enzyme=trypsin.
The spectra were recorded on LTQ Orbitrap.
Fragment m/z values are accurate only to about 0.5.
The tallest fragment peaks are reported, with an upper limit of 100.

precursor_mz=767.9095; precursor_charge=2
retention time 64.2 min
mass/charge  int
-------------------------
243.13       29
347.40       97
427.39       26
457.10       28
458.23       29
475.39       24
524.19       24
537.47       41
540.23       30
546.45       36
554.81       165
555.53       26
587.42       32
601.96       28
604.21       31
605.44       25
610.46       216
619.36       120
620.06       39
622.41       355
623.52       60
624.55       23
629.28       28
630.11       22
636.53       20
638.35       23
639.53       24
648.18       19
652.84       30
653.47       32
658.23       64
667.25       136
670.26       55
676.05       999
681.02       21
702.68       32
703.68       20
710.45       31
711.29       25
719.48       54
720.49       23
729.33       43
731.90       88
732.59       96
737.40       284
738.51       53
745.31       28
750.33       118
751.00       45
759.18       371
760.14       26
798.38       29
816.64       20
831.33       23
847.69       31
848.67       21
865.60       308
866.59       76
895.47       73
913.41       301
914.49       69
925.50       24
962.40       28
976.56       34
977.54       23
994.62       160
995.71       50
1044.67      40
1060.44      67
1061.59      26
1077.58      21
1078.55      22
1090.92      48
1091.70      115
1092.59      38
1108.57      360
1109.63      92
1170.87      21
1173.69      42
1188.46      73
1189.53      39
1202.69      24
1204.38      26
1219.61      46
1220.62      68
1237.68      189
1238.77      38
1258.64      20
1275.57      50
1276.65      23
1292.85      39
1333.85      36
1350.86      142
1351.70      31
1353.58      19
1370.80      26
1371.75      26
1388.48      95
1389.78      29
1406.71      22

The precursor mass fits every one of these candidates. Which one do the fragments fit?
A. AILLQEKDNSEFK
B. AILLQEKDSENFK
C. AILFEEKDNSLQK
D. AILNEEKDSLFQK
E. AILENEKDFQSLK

The answer is E.

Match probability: 99%
Annotated peaks:
y11++: 676.05
p-H2O++: 759.18
y9: 1108.57
y5: 622.41
y7: 865.60
b8: 913.41
y6: 737.40
y10-H2O++: 610.46
y10: 1237.68
y9++: 554.81
y8: 994.62
y11: 1350.86
y10++: 619.36
y9-NH3: 1091.70
y3: 347.40
y12++: 732.59
b12: 1388.48
y9 M+1: 1109.63
y7 M+1: 866.59
b8-H2O: 895.47
b8 M+1: 914.49
y10-NH3: 1220.62
b9: 1060.44
y5 M+1: 623.52
b6: 670.26
y6-H2O: 719.48
y6 M+1: 738.51
b11: 1275.57
y8 M+1: 995.71
y10-H2O: 1219.61
y9-NH3 M+1: 1092.59
y10 M+1: 1238.77
y8-H2O: 976.56
y11 M+1: 1351.70
b7: 798.38
b12-H2O: 1370.80
b9 M+1: 1061.59
b4: 427.39
b5-NH3: 524.19
y4: 475.39
b11 M+1: 1276.65
b11-NH3: 1258.64